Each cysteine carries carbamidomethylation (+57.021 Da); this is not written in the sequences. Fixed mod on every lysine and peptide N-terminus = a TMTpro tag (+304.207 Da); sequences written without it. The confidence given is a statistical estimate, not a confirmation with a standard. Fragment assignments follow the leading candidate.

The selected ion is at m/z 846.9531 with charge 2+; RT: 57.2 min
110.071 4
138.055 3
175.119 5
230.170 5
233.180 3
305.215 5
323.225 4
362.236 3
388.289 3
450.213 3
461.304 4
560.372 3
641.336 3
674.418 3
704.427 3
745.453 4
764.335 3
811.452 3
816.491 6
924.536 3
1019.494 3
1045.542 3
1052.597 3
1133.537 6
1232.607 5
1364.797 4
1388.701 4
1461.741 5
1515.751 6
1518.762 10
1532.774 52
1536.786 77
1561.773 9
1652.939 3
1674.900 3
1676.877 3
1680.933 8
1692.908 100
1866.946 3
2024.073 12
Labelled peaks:
m/z 1692.91: precursor
m/z 816.49: b6
m/z 1133.54: y11
m/z 1232.61: y12
m/z 305.22: whole tag
m/z 175.12: y1
m/z 461.30: b2
m/z 745.45: b5
m/z 362.24: b1
m/z 450.21: y4
m/z 1019.49: y10
m/z 674.42: b4
m/z 560.37: b3
m/z 764.34: y7
Putative peptide: GVVNAALGQEMGSR
ID confidence: probable
Modified residues: only the fixed ones
Formula: C64[13C]7H122N20[15N]2O23S
Calculated mass: 1691.8949 Da
Observed mass: 1691.892 Da
Order not fixed by the main ion series: G8-E10, M11-S13
Apparently also in the isolation window: TIEYLQPNPASR/2 at m/z 846.97, with y6 641.34, b4 811.45, b5 924.54, y9 1045.54, b6 1052.60

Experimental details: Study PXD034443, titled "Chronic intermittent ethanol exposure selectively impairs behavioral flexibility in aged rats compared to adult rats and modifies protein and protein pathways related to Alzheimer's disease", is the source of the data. Sample species: Rattus norvegicus. Conditions of this sample: material: hippocampus; time: aged (70 weeks old at start); tmt mix: ethanol gavage and water gavage rats; fraction: 3. For digestion, trypsin was used. Data acquired on Q Exactive HF.